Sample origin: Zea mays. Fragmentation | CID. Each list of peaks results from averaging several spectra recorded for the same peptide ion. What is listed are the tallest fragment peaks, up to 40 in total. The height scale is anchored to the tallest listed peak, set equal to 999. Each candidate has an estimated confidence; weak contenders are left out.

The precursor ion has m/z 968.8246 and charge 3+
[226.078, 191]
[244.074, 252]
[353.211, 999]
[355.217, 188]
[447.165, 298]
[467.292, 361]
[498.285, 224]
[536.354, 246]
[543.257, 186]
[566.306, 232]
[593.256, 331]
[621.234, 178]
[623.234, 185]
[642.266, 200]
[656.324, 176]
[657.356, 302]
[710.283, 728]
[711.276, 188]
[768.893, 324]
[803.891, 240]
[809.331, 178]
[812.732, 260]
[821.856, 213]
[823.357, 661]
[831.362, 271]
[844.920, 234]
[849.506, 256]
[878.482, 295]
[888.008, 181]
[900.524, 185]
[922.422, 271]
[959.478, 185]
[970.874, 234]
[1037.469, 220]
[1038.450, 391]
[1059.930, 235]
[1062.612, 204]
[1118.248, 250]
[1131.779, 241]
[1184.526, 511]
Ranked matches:
* IAPAIPTIADVVTC(cam)ANLFDVLSC(cam)SSGGR (confidence 90%)
Modifications: carbamidomethylation on C14 and carbamidomethylation on C23
Chemical formula: C125H206N34O41S2
Theoretical neutral mass: 2903.4521 Da
Matched intensity: 39%
Backbone bonds with an ion: 9 of 27
Order taken from the database: I1-A4, I5-V11, V12-T13, C14-L17, C23-R28
Peak identities:
[226.078, 191] (n/a)
[244.074, 252] (n/a)
[353.211, 999] (b4)
[355.217, 188] (n/a)
[447.165, 298] (int. TC(cam)AN)
[467.292, 361] (n/a)
[498.285, 224] (n/a)
[536.354, 246] (n/a)
[543.257, 186] (n/a)
[566.306, 232] (n/a)
[593.256, 331] (n/a)
[621.234, 178] (n/a)
[623.234, 185] (y6)
[642.266, 200] (n/a)
[656.324, 176] (n/a)
[657.356, 302] (n/a)
[710.283, 728] (y7)
[711.276, 188] (y7+i)
[768.893, 324] (n/a)
[803.891, 240] (n/a)
[809.331, 178] (n/a)
[812.732, 260] (n/a)
[821.856, 213] (y15^2)
[823.357, 661] (y8)
[831.362, 271] (n/a)
[844.920, 234] (n/a)
[849.506, 256] (n/a)
[878.482, 295] (n/a)
[888.008, 181] (n/a)
[900.524, 185] (n/a)
[922.422, 271] (y9)
[959.478, 185] (n/a)
[970.874, 234] (n/a)
[1037.469, 220] (y10)
[1038.450, 391] (n/a)
[1059.930, 235] (n/a)
[1062.612, 204] (b11)
[1118.248, 250] (n/a)
[1131.779, 241] (n/a)
[1184.526, 511] (y11)